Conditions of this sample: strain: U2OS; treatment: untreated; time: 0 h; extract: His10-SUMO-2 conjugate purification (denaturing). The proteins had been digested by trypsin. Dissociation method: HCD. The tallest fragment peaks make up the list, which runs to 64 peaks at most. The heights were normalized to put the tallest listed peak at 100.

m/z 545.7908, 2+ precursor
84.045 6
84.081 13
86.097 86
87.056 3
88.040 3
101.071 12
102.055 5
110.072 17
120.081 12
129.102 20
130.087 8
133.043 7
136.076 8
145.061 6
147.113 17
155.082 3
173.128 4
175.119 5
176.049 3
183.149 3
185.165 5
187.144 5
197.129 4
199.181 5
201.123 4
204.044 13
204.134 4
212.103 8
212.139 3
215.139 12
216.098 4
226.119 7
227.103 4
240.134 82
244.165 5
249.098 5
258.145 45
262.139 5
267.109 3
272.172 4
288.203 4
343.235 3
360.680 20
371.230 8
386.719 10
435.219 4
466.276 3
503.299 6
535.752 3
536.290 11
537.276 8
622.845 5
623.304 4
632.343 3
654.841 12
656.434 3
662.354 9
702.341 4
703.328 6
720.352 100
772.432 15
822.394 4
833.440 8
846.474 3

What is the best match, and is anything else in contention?
(+43.01)-TLLPSTSNSK (confidence 99%)

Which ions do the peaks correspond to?
147.113 (y1) | 435.219 (y4) | 623.304 (y6) | 720.352 (y7) | 360.680 (y7^2) | 833.440 (y8) | 145.061 (b1) | 258.145 (b2) | 371.230 (b3) | 129.102 (y1-18) | 130.087 (y1-17) | 702.341 (y7-18) | 703.328 (y7-17) | 240.134 (b2-18) | 343.235 (a3) | 537.276 (parent-17^2) | 84.081 (imm(K-17)) | 86.097 (imm(L/I)) | 87.056 (imm(N))

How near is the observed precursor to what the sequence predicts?
The m/z calculates to 545.7906, so the error is +0.4 ppm.

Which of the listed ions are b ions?
b1, b2 and b3.

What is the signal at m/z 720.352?
m/z 720.352 is identified as y7, representing the last 7 residues (PSTSNSK), charge 1+.